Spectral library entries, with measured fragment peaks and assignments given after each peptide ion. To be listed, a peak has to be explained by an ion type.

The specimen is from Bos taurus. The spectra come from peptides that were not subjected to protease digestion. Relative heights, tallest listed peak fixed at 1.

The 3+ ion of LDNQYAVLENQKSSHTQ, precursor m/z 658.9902
• [101.071,0.07] <Q immonium>
• [102.055,0.08] <E immonium>
• [110.071,0.18] <H immonium>
• [129.065,0.05] <y1-H2O>
• [136.075,0.25] <Y immonium>
• [147.076,0.06] <y1>
• [201.122,0.13] <a2>
• [215.138,0.12] <LE-CO internal>
• [226.081,0.10] <EN-H2O internal>
• [229.117,0.19] <b2>
• [235.107,0.07] <YA internal>
• [243.108,0.21] <NQ internal>
• [243.132,0.05] <LE internal>
• [244.092,0.05] <EN internal>
• [248.123,0.15] <y2>
• [325.148,0.07] <b3-H2O>
• [334.174,0.09] <YAV internal>
• [343.160,0.12] <b3>
• [358.135,0.10] <DNQ internal>
• [385.182,0.06] <y3>
• [406.171,0.06] <NQY internal>
• [471.219,0.09] <b4>
• [477.208,0.05] <NQYA internal>
• [520.741,0.08] <y9-H2O^2>
• [521.198,0.06] <DNQY internal>
• [529.746,0.09] <y9^2>
• [559.246,0.16] <y5>
• [744.369,0.13] <y13-NH3^2>
• [808.386,0.16] <y14-NH3^2>
• [873.916,0.11] <y15^2>
• [929.446,0.22] <y8>
• [931.430,0.07] <y16^2>
• [1058.480,0.38] <y9>
• [1153.552,0.11] <y10-H2O>
• [1171.560,0.96] <y10>
• [1270.637,0.56] <y11>
• [1323.653,0.21] <y12-H2O>
• [1341.670,1.00] <y12>
• [1504.732,0.91] <y13>
• [1861.853,0.38] <y16>
Estimated probability: 99%

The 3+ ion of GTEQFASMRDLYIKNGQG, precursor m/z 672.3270
• [101.071,0.06] <Q immonium>
• [102.055,0.09] <E immonium>
• [120.080,0.08] <F immonium>
• [131.081,0.07] <a2>
• [136.075,0.18] <Y immonium>
• [141.065,0.09] <b2-H2O>
• [159.076,0.09] <b2>
• [186.086,0.02] <y2-H2O>
• [187.070,0.02] <y2-NH3>
• [203.102,0.12] <TE-CO internal>
• [204.097,0.02] <y2>
• [213.086,0.02] <TE-H2O internal>
• [231.097,0.10] <TE internal>
• [240.097,0.08] <EQ-H2O internal>
• [258.108,0.07] <EQ internal>
• [270.107,0.10] <b3-H2O>
• [288.117,0.02] <b3>
• [300.130,0.03] <NGQ internal>
• [358.135,0.02] <y4-NH3>
• [359.154,0.03] <TEQ internal>
• [375.161,0.02] <y4>
• [398.165,0.04] <b4-H2O>
• [416.177,0.02] <b4>
• [486.230,0.02] <y5-NH3>
• [503.255,0.12] <y5>
• [599.313,0.02] <y6-NH3>
• [616.339,0.10] <y6>
• [779.400,0.06] <y7>
• [791.388,0.03] <y14-H2O^2>
• [812.394,0.03] <b14-NH3^2>
• [855.427,0.03] <y15-H2O^2>
• [1163.608,0.05] <y10>
• [1294.650,0.08] <y11>
• [1364.660,0.06] <y12-NH3>
• [1381.685,0.37] <y12>
• [1435.697,0.08] <y13-NH3>
• [1452.721,0.76] <y13>
• [1582.762,0.20] <y14-NH3>
• [1599.788,1.00] <y14>
• [1709.834,0.10] <y15-H2O>
• [1710.822,0.29] <y15-NH3>
• [1727.845,0.45] <y15>
• [1838.869,0.15] <y16-H2O>
• [1856.888,0.38] <y16>
Estimated probability: 99%

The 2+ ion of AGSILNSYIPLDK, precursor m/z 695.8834
• [101.071,0.02] <a2>
• [129.102,0.07] <y1-H2O>
• [136.076,0.09] <Y immonium>
• [147.112,0.02] <y1>
• [173.128,0.04] <SI-CO internal>
• [198.087,0.03] <b3-H2O>
• [200.139,0.02] <LN-CO internal>
• [201.123,0.03] <SI internal>
• [216.098,0.07] <b3>
• [228.134,0.02] <LN internal>
• [262.139,0.09] <y2>
• [301.185,0.11] <a4>
• [311.170,0.20] <b4-H2O>
• [326.169,0.05] <PLD internal>
• [329.180,0.13] <b4>
• [375.221,0.03] <y3>
• [414.270,0.09] <a5>
• [424.255,0.04] <b5-H2O>
• [442.264,0.05] <b5>
• [454.266,0.02] <y4-H2O>
• [472.275,1.00] <y4>
• [478.229,0.03] <LNSY internal>
• [523.278,0.02] <y9-NH3^2>
• [539.285,0.02] <b6-NH3>
• [585.358,0.12] <y5>
• [626.317,0.02] <b7-NH3>
• [687.369,0.01] <precursor-NH3^2>
• [748.420,0.11] <y6>
• [788.396,0.07] <b8-H2O>
• [789.380,0.05] <b8-NH3>
• [835.456,0.32] <y7>
• [902.462,0.04] <b9-NH3>
• [932.474,0.05] <y8-NH3>
• [949.496,0.88] <y8>
• [1062.580,0.81] <y9>
• [1175.664,0.04] <y10>
Estimated probability: 99%